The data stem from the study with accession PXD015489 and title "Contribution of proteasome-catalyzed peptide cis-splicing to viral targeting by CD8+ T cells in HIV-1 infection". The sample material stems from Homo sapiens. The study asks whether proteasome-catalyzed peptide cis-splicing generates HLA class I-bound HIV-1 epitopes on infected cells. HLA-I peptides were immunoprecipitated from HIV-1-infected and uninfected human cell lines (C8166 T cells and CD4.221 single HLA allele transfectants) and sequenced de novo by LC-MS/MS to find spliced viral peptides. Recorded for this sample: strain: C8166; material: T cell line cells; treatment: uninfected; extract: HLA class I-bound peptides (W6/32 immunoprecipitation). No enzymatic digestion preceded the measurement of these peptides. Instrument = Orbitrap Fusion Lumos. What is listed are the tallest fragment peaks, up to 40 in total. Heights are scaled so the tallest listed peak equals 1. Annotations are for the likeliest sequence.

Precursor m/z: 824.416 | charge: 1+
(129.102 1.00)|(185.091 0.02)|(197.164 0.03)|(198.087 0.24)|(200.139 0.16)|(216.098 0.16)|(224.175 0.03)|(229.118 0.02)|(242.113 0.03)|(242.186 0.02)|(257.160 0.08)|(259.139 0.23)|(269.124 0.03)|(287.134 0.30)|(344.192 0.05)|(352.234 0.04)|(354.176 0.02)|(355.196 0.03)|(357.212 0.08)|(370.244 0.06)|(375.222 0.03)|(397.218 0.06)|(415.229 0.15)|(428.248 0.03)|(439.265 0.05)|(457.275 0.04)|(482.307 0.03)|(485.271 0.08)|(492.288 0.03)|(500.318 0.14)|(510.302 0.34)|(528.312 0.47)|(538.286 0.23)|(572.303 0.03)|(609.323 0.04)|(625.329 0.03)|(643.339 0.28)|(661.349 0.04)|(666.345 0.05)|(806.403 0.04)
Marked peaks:
  200.139 int AK
  216.098 b3
  229.118 int LD
  242.186 int KL
  257.160 int GAK
  259.139 a4
  269.124 b4-H2O
  287.134 b4
  344.192 int SGAK
  357.212 int KLD
  370.244 int GAKL
  397.218 b5-H2O
  415.229 b5
  428.248 int AKLD
  500.318 a6
  510.302 b6-H2O
  528.312 b6
  538.286 y4
  609.323 y5
  625.329 b7-H2O
  643.339 b7
  666.345 y6
  806.403 precursor-H2O
First choice: ASGAKLDY
Confidence in the match: 99%
Lower-ranked matches: none in contention
Mods: none | Formula: C36H57N9O13 | Theoretical neutral mass: 823.4076 Da | Backbone bonds with an ion: 6 of 7 | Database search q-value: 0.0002 | Source protein: eIF5-mimic protein 2 (BZW1, Q7L1Q6) | Protein positions: 56-63 | Measured neutral mass: 823.409 Da | Stretches of unproven order: A1-S2